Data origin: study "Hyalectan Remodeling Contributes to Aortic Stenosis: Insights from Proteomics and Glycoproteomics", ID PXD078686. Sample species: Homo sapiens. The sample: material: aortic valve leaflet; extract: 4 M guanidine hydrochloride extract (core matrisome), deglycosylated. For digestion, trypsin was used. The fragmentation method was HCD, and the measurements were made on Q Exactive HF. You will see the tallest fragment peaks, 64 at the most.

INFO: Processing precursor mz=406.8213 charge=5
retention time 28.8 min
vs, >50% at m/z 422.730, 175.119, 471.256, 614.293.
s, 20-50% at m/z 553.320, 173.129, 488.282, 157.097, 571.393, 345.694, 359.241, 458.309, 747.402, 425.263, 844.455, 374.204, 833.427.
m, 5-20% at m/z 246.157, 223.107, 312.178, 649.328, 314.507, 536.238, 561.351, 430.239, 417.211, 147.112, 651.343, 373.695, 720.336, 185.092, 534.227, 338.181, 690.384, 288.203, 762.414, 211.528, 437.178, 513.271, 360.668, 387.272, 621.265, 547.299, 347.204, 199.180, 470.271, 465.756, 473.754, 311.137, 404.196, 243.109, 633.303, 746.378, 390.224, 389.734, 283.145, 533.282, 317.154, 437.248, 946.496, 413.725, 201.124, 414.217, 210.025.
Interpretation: no peptide assigned
Measured neutral mass: 2029.070 Da